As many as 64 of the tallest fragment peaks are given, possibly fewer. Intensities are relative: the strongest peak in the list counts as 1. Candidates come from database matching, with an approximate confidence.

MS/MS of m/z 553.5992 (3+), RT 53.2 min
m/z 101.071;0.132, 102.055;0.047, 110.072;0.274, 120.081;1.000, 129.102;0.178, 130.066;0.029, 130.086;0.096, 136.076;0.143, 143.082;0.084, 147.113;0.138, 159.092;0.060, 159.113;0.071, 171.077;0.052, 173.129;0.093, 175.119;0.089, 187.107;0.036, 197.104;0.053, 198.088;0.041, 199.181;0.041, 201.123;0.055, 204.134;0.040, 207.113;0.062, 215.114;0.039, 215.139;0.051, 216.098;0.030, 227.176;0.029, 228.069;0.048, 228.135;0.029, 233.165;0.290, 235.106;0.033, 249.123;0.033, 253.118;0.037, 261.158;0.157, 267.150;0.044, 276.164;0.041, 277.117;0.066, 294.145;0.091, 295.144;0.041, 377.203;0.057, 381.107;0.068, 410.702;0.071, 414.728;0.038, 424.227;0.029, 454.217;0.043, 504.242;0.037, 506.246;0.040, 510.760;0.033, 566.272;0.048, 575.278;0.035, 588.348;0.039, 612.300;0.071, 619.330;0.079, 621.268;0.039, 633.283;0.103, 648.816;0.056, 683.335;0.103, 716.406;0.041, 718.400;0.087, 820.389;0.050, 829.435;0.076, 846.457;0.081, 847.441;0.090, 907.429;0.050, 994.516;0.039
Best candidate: QSFFELSHASTYGGK
Probability: 0.99
Close rivals: none in contention
Modifications: none | Chemical formula: C75H107N19O24 | Theoretical neutral mass: 1657.7736 Da | Mass error: +1.3 ppm | Share of listed intensity explained: 62% | Backbone bonds with an ion: 11 of 14 | Protein: peptidylprolyl isomerase (Moca-cyp, Q8IGV4) | Protein positions: 441-455 | Species: Drosophila melanogaster | Stretches of unproven order: Q1-S2, S10-Y12
Interpreted peaks: 120.081 imm(F), 110.072 imm(H), 129.102 y1-H2O, 261.158 y3, 136.076 imm(Y), 147.113 y1, 101.071 a1, 683.335 y7, 130.086 y1-NH3, 173.129 int(LS-CO), 612.300 y6, 410.702 y8 2+, 277.117 int(FE), 207.113 int(SF-CO), 648.816 y12 2+, 201.123 int(LS), 907.429 y9, 820.389 y8, 566.272 y11-H2O 2+, 102.055 imm(E), 267.150 int(FF-CO), 454.217 y9 2+, 198.088 b2-H2O, 295.144 int(FF), 204.134 y2, 621.268 b5-H2O, 187.107 y2-NH3, 575.278 y11 2+, 235.106 int(SF), 510.760 y10 2+, 249.123 int(FE-CO), 216.098 b2

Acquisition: This sample is of Drosophila melanogaster origin. Proteins were subjected to digestion with trypsin. Fragmentation was carried out by HCD, with Q Exactive as the instrument.